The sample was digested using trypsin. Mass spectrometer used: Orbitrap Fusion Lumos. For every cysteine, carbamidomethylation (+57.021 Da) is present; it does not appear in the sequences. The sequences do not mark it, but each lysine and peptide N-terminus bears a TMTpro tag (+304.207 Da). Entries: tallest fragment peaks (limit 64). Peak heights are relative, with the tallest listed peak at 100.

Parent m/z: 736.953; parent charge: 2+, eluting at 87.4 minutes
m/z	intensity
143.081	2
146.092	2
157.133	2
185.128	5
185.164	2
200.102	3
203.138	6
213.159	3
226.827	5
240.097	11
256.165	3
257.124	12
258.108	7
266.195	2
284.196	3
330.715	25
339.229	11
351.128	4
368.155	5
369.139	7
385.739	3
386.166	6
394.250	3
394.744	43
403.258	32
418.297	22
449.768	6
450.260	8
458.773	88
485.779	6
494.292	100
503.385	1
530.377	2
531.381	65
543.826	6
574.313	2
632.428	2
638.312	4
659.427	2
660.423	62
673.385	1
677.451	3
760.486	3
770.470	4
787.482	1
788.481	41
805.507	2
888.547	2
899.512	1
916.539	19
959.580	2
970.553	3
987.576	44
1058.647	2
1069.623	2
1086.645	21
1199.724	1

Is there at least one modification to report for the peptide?
No, there is none to report.

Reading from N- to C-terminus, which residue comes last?
Leucine or isoleucine (L/I)

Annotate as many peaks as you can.
y2 +AL (203.138), b1 +L (418.297), b2 +I (531.381), b3 +E (660.423), b4 +Q (788.481), b5 +Q (916.539), b6 +A (987.576), b7 +V (1086.645), b8 +I (1199.724), y2-H2O (185.128), y3-H2O (256.165), b4-H2O (770.470), b5-NH3 (899.512), b6-NH3 (970.553), b7-NH3 (1069.623), a2 (503.385), a3 (632.428), a4 (760.486), a5 (888.547), a6 (959.580), a7 (1058.647), int. AA (143.081), int. VI-CO (185.164), int. QA (200.102), int. VI (213.159), int. EQ-H2O (240.097), int. QQ (257.124), int. EQ (258.108), int. AVI (284.196), int. EQQ-H2O (368.155), int. EQQ (386.166)

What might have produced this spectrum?
#1 LIEQQAVIAAL (firm)

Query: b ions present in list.
b1, b2, b3, b4, b5, b6, b7 and b8.

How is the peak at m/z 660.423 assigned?
The peak at m/z 660.423 is b3: the first 3 residues (LIE), charge 1+.

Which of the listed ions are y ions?
y2.